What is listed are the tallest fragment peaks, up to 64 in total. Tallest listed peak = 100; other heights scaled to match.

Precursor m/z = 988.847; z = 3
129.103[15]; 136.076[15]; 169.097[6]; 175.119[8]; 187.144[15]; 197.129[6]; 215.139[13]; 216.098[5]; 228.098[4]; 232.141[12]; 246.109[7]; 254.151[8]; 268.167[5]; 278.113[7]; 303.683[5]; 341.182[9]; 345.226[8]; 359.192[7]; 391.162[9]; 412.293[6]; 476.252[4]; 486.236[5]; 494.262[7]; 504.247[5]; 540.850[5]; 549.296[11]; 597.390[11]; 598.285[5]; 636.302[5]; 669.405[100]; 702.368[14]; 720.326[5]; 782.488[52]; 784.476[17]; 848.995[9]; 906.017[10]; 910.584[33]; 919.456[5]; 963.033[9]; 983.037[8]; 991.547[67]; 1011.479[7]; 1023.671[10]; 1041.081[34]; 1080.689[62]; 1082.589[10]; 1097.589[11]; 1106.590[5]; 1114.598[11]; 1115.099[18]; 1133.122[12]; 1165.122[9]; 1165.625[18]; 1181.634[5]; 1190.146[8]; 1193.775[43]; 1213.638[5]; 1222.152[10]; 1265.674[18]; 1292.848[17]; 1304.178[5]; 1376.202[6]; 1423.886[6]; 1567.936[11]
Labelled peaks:
175.119: y1
232.141: y2
345.226: y3
669.405: y6
782.488: y7
910.584: y8
1023.671: y9
1080.689: y10
540.850: y10^2
1193.775: y11
597.390: y11^2
1292.848: y12
1423.886: y13
1567.936: y15
784.476: y15^2
848.995: y16^2
906.017: y17^2
963.033: y18^2
991.547: y19^2
1041.081: y20^2
1114.598: y21^2
1165.122: y22^2
1222.152: y23^2
215.139: b2
359.192: b4
636.302: b6
983.037: y19-17^2
1133.122: y22-64^2
1190.146: y23-64^2
1213.638: y23-17^2
197.129: b2-18
254.151: b3-18
341.182: b4-18
504.247: b5-18
720.326: b7-17
919.456: b9-64
187.144: a2
216.098: internal NT
228.098: internal TGS-18
246.109: internal TGS
278.113: internal YN
412.293: internal LGLK
136.076: Y immonium
1115.099: y21^2 isotope
1165.625: y22^2 isotope
ID: LTGSYNTM(ox)VGNNEGSMVLGLKLPNLLGR [99%]
Mods: oxidation on M8
Share of listed intensity explained: 83%
Bonds covered: 22 of 27
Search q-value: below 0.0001
Protein: Sorting and assembly machinery component 50 homolog (SAMM50, Q9Y512)
Position in protein: 128-155
Species: Homo sapiens

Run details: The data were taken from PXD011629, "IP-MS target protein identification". Sample details: material: SDS-PAGE gel band of immunoprecipitate; treatment: immunoprecipitation with monoclonal antibody; extract: antibody pull-down, in-gel digest. For digestion, trypsin was used. Frag. method: HCD.